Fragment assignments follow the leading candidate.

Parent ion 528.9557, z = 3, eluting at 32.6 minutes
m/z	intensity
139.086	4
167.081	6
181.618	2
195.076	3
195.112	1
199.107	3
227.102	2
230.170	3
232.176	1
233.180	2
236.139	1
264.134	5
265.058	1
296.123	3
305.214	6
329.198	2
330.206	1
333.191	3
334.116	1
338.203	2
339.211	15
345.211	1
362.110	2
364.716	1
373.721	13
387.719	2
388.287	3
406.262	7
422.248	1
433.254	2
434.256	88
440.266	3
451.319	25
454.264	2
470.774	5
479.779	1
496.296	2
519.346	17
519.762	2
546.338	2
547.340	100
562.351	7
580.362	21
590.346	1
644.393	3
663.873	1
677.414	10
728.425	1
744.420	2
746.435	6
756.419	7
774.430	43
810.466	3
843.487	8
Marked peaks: 451.32 y1, 580.36 y2, 677.41 y3, 339.21 y3 2+, 519.76 y6 2+, 434.26 b1, 547.34 b2, 644.39 b3, 562.35 y2-H2O, 330.21 y3-H2O 2+, 746.44 y4-H3PO4, 373.72 y4-H3PO4 2+, 843.49 y5-H3PO4, 422.25 y5-H3PO4 2+, 470.77 y6-H3PO4 2+, 810.47 b5-H3PO4, 406.26 a1, 519.35 a2, 496.30 prec-H3PO4 3+, 195.11 int PP, 199.11 int PE-CO, 227.10 int PE, 265.06 int PS[Phospho], 362.11 int PPS[Phospho], 305.21 tag ion
Best hit: [TMTpro]-ELPPS[Phospho]PEK[TMTpro] 0.99
Modified residues: a TMTpro tag on the N-terminus, phosphorylation on S5 and a TMTpro tag on K8; Formula: C56[13C]14H116N11[15N]4O23P; Precursor error: -0.3 ppm; Neutral mass: 1583.845 Da; Residues whose order the peaks leave open: P4-S5

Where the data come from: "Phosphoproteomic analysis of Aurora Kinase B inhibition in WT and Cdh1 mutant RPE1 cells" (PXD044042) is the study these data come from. Material from Homo sapiens was analysed. Conditions of this sample: strain: RPE1; material: cells; tmt mix: wild type and Cdh1 mutant, barasertib and untreated. Cleavage enzyme: trypsin. Instrument: Orbitrap Eclipse (fragmentation by HCD).